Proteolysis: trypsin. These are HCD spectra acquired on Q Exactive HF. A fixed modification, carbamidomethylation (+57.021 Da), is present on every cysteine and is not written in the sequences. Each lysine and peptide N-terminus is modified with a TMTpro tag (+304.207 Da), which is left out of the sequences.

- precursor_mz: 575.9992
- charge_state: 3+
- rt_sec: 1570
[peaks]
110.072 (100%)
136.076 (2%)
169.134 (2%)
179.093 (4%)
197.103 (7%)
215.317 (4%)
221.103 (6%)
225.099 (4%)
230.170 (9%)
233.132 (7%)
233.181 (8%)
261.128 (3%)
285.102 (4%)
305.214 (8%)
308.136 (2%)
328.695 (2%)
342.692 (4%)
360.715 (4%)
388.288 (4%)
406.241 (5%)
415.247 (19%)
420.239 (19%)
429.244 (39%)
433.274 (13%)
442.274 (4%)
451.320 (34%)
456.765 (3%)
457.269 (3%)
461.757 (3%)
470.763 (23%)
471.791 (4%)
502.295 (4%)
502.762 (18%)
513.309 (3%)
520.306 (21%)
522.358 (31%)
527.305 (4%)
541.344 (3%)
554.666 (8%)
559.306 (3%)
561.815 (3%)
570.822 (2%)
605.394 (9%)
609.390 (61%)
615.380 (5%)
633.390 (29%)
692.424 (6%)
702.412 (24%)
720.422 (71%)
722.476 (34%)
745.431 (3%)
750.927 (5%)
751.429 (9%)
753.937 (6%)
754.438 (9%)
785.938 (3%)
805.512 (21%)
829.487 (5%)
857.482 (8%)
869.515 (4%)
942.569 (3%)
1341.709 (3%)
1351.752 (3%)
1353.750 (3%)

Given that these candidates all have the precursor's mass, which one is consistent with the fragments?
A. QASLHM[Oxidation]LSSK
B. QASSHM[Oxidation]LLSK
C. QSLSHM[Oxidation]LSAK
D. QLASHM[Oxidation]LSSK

Choose C, QSLSHM[Oxidation]LSAK.

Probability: 99%
Peak annotations: immonium H at 110.072 | internal SH-CO at 197.103 | internal SH at 225.099 | internal M[Oxidation]L-CO at 233.132 | internal M[Oxidation]L at 261.128 | internal HM[Oxidation] at 285.102 | intact tag at 305.214 | b5-H2O++ at 420.239 | b5++ at 429.244 | b1 at 433.274 | y1 at 451.320 | b2-H2O at 502.295 | b6++ at 502.762 | b2 at 520.306 | y2 at 522.358 | p-CH4SO+++ at 554.666 | b7++ at 559.306 | a3 at 605.394 | y3 at 609.390 | b3-H2O at 615.380 | b3 at 633.390 | a4 at 692.424 | b4-H2O at 702.412 | b4 at 720.422 | y4 at 722.476 | y5-CH4SO at 805.512 | a5 at 829.487 | b5 at 857.482 | y5 at 869.515 | y6-CH4SO at 942.569